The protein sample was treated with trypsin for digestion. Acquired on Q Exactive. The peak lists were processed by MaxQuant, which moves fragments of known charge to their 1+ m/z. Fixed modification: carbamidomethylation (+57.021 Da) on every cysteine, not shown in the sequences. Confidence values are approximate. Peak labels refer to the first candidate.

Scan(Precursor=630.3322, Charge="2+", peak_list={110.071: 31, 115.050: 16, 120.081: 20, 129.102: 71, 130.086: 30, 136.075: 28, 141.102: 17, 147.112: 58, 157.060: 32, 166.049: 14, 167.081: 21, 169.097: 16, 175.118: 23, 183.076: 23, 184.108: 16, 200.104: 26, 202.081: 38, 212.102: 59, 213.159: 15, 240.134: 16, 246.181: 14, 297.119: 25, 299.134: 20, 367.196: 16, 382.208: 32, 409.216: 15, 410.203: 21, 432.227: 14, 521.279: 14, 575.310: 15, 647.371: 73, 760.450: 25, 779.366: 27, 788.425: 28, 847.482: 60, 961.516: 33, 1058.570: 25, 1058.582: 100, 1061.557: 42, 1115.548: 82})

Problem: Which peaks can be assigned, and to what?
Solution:
mz,ion
147.112,y1 +K
246.181,y2 +V
647.371,y6
760.450,y7 +I
847.482,y8 +S
1058.582,y10 +PN
202.081,b2 +SN
299.134,b3 +P
129.102,y1-H2O
130.086,y1-NH3
521.279,y10-NH3++

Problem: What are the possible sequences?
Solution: SNPNSISNSLVK
P(correct): 0.99

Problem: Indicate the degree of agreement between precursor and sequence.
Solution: Error in ppm: -1.5 (calculated m/z 630.3331).